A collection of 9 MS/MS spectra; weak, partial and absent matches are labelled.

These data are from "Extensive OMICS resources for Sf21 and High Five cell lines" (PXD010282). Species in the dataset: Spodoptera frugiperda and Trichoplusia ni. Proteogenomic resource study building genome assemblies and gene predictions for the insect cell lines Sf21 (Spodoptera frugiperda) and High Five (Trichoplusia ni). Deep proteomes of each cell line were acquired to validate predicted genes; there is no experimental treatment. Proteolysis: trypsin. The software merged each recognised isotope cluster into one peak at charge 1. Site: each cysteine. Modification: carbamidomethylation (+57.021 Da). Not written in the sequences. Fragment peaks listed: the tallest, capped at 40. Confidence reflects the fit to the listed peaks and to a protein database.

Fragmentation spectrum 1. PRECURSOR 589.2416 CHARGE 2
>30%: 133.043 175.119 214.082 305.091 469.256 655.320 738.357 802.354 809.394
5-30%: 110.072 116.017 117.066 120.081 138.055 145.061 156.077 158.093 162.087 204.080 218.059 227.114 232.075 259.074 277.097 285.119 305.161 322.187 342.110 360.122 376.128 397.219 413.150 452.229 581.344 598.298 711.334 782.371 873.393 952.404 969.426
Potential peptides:
1) SGCAM(ox)GEFFR, 99%
Observed mass: 1176.469 Da | Peptide ends: one end was not made by the enzyme
Fragment assignments:
133.043 → imm(C(cam))
809.394 → y(7)-CH4SO
655.320 → y(5)
738.357 → y(6)-CH4SO
469.256 → y(3)
305.091 → b(3)
175.119 → y(1)
802.354 → y(6)
873.393 → y(7)
145.061 → b(2)
969.426 → y(8)-CH4SO
322.187 → y(2)
117.066 → a(2)
305.161 → y(2)-NH3
598.298 → y(4)
120.081 → imm(F)
277.097 → a(3)
452.229 → y(3)-NH3
376.128 → b(4)
158.093 → y(1)-NH3

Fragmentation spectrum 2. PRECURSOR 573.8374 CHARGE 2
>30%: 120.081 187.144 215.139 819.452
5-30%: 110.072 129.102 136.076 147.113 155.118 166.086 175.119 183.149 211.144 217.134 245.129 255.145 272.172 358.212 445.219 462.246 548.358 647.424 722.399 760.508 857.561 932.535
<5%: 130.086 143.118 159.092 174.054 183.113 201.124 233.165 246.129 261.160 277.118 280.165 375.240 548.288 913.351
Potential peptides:
1) TLLPFLW(kyn)PR, 90%
Observed mass: 1145.660 Da
Fragment assignments:
819.452 → y(6)
187.144 → a(2)
215.139 → b(2)
120.081 → imm(F)
722.399 → y(5)
217.134 → internal PF-CO
245.129 → internal PF
445.219 → y(3)-NH3
272.172 → y(2)
175.119 → y(1)
932.535 → y(7)
183.149 → internal LP-CO
211.144 → internal LP
255.145 → y(2)-NH3
358.212 → internal LPF
462.246 → y(3)
548.288 → internal PFLW(kyn)
159.092 → imm(W)
261.160 → internal FL
233.165 → internal FL-CO

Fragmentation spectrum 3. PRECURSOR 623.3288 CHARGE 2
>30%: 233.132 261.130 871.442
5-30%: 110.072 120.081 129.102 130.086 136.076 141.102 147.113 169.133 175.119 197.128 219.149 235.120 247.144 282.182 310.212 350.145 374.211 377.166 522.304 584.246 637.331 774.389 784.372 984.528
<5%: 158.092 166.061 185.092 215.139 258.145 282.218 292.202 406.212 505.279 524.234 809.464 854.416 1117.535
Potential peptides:
1) M(ox)LIPHDAYIR isolated at M+1, 99%
Observed mass: 1244.643 Da (M+1 peak)
Fragment assignments:
871.442 → y(7)
233.132 → a(2)
261.130 → b(2)
774.389 → y(6)
374.211 → b(3)
522.304 → y(4)
175.119 → y(1)
310.212 → b(3)-CH4SO
637.331 → y(5)
197.128 → b(2)-CH4SO
110.072 → imm(H)
235.120 → internal PH
136.076 → imm(Y)
984.528 → y(8)
584.246 → internal PHDAY
350.145 → internal PHD
505.279 → y(4)-NH3
854.416 → y(7)-NH3
158.092 → y(1)-NH3

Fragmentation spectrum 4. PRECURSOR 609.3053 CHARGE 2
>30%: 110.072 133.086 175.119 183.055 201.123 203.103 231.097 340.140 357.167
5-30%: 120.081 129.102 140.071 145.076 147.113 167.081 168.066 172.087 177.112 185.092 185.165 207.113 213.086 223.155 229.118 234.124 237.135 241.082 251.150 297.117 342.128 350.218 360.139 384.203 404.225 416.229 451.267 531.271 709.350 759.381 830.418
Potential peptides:
1) TEEETLVHIF, 40%
Observed mass: 1216.596 Da
Fragment assignments:
203.103 → a(2)
110.072 → imm(H)
231.097 → b(2)
120.081 → imm(F)
416.229 → y(3)
350.218 → internal LVH
213.086 → b(2)-H2O
342.128 → b(3)-H2O
451.267 → internal TLVH
360.139 → b(3)

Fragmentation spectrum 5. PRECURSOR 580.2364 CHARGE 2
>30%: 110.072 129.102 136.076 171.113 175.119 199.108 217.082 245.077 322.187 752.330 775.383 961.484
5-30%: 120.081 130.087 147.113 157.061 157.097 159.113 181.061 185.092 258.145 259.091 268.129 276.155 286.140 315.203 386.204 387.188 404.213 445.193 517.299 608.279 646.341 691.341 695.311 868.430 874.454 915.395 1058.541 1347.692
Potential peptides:
1) DEYGSGGGN(deam)FR, 98%
Observed mass: 1158.458 Da
Fragment assignments:
136.076 → imm(Y)
322.187 → y(2)
175.119 → y(1)
217.082 → a(2)
752.330 → y(8)
245.077 → b(2)
915.395 → y(9)
608.279 → y(6)
120.081 → imm(F)
695.311 → y(7)

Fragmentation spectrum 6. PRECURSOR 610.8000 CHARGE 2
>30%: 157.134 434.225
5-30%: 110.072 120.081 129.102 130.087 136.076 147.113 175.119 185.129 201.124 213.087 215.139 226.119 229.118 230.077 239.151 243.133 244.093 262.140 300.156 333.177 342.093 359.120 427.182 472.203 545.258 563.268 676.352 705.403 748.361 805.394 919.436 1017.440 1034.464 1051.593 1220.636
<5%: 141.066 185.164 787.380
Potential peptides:
1) ALDNELETADK isolated at M+2, 99%
Observed mass: 1219.585 Da (M+2 peak)
Fragment assignments:
157.134 → a(2)
434.225 → y(4)
1034.464 → y(9)
185.129 → b(2)
262.140 → y(2)
129.102 → y(1)-H2O
147.113 → y(1)
563.268 → y(5)
676.352 → y(6)
359.120 → internal DNE
333.177 → y(3)
919.436 → y(8)
130.087 → y(1)-NH3
230.077 → internal DN
805.394 → y(7)
545.258 → y(5)-H2O
300.156 → b(3)
229.118 → internal LD
243.133 → internal EL
1017.440 → y(9)-NH3
244.093 → internal NE
215.139 → internal EL-CO
472.203 → internal LDNE
201.124 → internal LD-CO
787.380 → y(7)-H2O

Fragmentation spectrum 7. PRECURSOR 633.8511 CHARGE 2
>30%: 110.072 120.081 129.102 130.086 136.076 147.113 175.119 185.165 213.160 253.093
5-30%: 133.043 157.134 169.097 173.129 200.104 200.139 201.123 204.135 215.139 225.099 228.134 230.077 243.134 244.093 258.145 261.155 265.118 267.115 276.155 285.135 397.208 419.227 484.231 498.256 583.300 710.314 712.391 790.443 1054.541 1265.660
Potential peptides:
1) VLENVTITSYK, 99%
Species: Spodoptera frugiperda | Observed mass: 1265.688 Da | Peptide ends: one end was not made by the enzyme
Fragment assignments:
136.076 → imm(Y)
185.165 → a(2)
129.102 → y(1)-H2O
147.113 → y(1)
130.086 → y(1)-NH3
213.160 → b(2)
498.256 → y(4)
712.391 → y(6)
1054.541 → y(9)
397.208 → y(3)

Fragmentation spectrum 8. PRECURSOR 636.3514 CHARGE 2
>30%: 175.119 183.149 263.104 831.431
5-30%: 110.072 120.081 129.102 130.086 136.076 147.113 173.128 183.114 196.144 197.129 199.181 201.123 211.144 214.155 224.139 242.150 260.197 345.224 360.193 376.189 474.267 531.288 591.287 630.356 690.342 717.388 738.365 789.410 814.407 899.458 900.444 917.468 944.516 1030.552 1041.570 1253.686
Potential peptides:
1) QLIQVTDEGIR, 99%
Observed mass: 1270.688 Da | Peptide ends: one end was not made by the enzyme
Fragment assignments:
175.119 → y(1)
1030.552 → y(9)
214.155 → a(2)
789.410 → y(7)
917.468 → y(8)
690.342 → y(6)
242.150 → b(2)
474.267 → y(4)
224.139 → b(2)-H2O
900.444 → y(8)-NH3
345.224 → y(3)
899.458 → y(8)-H2O

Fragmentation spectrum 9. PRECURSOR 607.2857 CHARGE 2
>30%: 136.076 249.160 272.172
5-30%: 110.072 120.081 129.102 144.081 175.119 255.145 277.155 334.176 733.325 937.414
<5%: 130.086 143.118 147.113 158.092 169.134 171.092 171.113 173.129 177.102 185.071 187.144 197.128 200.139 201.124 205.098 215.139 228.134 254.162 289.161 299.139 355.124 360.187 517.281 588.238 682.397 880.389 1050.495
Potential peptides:
1) YLGFGAW(diox)DPR, 85%
Observed mass: 1212.557 Da
Fragment assignments:
272.172 → y(2)
136.076 → imm(Y)
249.160 → a(2)
175.119 → y(1)
120.081 → imm(F)
937.414 → y(8)
277.155 → b(2)
733.325 → y(6)
334.176 → b(3)
255.145 → y(2)-NH3
177.102 → internal GF-CO
143.118 → internal LG-CO
205.098 → internal GF
254.162 → y(2)-H2O
158.092 → y(1)-NH3
171.113 → internal LG
880.389 → y(7)
588.238 → y(4)-NH3
1050.495 → y(9)